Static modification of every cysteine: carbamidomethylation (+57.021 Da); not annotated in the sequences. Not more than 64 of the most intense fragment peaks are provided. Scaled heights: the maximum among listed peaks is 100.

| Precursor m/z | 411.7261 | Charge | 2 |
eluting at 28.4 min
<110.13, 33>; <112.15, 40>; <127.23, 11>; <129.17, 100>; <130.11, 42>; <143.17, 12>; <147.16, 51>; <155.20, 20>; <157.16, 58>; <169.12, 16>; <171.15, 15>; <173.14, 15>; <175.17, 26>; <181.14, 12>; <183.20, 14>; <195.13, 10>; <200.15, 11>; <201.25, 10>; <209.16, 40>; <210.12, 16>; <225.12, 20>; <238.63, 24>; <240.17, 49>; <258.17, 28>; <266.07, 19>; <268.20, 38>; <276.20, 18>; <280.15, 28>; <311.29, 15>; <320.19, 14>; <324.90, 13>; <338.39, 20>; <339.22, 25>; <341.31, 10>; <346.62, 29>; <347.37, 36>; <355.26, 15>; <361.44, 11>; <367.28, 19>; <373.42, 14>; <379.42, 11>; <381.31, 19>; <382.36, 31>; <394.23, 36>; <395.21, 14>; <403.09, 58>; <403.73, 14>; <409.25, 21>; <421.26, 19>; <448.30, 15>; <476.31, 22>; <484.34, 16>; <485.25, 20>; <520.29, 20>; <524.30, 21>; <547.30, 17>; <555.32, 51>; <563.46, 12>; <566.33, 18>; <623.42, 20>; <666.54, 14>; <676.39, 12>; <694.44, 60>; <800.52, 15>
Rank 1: [Delta:H(2)C(2)]-LQAHAEK [90%]
Explained intensity: 39%
Order not shown by the fragments: L1-Q2
Peak annotations:
<110.13, 33> <immonium H>; <112.15, 40> <a1>; <127.23, 11> <n/a>; <129.17, 100> <y1-H2O>; <130.11, 42> <n/a>; <143.17, 12> <n/a>; <147.16, 51> <y1>; <155.20, 20> <n/a>; <157.16, 58> <n/a>; <169.12, 16> <n/a>; <171.15, 15> <n/a>; <173.14, 15> <n/a>; <175.17, 26> <n/a>; <181.14, 12> <n/a>; <183.20, 14> <n/a>; <195.13, 10> <n/a>; <200.15, 11> <n/a>; <201.25, 10> <n/a>; <209.16, 40> <n/a>; <210.12, 16> <n/a>; <225.12, 20> <n/a>; <238.63, 24> <n/a>; <240.17, 49> <a2>; <258.17, 28> <y2-H2O>; <266.07, 19> <n/a>; <268.20, 38> <b2>; <276.20, 18> <y2>; <280.15, 28> <n/a>; <311.29, 15> <a3>; <320.19, 14> <n/a>; <324.90, 13> <n/a>; <338.39, 20> <n/a>; <339.22, 25> <b3>; <341.31, 10> <n/a>; <346.62, 29> <n/a>; <347.37, 36> <y3>; <355.26, 15> <n/a>; <361.44, 11> <n/a>; <367.28, 19> <n/a>; <373.42, 14> <n/a>; <379.42, 11> <n/a>; <381.31, 19> <n/a>; <382.36, 31> <n/a>; <394.23, 36> <n/a>; <395.21, 14> <n/a>; <403.09, 58> <p-H2O++>; <403.73, 14> <n/a>; <409.25, 21> <n/a>; <421.26, 19> <n/a>; <448.30, 15> <n/a>; <476.31, 22> <b4>; <484.34, 16> <y4>; <485.25, 20> <n/a>; <520.29, 20> <n/a>; <524.30, 21> <n/a>; <547.30, 17> <b5>; <555.32, 51> <y5>; <563.46, 12> <n/a>; <566.33, 18> <n/a>; <623.42, 20> <n/a>; <666.54, 14> <n/a>; <676.39, 12> <b6>; <694.44, 60> <n/a>; <800.52, 15> <n/a>

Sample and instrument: The sample: organism: Salmonella enterica serovar Typhimurium; material: cells; medium: M9CA medium with glucose. The proteins underwent trypsin digestion. Acquired on Orbitrap Fusion Lumos. Fragment m/z values are accurate only to about 0.5.